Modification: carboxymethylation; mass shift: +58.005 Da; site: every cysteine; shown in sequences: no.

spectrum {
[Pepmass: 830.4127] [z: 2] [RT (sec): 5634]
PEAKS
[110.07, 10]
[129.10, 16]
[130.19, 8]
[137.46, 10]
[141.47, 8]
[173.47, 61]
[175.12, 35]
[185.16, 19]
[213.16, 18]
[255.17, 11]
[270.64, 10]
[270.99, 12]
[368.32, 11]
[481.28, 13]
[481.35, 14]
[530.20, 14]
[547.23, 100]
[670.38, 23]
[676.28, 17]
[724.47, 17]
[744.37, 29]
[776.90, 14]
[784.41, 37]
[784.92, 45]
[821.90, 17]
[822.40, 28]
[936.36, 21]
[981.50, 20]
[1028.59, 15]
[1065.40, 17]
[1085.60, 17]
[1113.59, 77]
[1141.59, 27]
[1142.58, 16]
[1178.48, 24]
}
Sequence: IVLRLECVEPNCR, probability 0.99
Modified residues: only the fixed ones
Formula: C69H118N20O23S2
Calculated monoisotopic mass: 1658.8120 Da
Precursor error: -0.7 ppm
Share of listed intensity explained: 49%
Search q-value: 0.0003
Precursor neutral mass: 1658.811 Da
Residues whose order the peaks leave open: I1-V2, L3-R4, C7-E9, P10-C12
Matched peaks: y1 +R at 175.12; y4 +PNC at 547.23; y7 +CVE at 936.36; y8 +E at 1065.40; y9 +L at 1178.48; b2 +IV at 213.16; b6 at 724.47; b9 +CVE at 1113.59; y4-NH3 at 530.20; a2 at 185.16; a9 at 1085.60; prec-NH3^2 at 821.90; prec-NH3^2 13C at 822.40

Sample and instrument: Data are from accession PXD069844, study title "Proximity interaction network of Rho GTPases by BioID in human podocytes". Organism of origin: Homo sapiens. Experimental condition: material: immortalized podocytes, streptavidin pulldown; treatment: BioID bait Cdc42; genotype: wild type. Digest: trypsin. The instrument used was Orbitrap Fusion.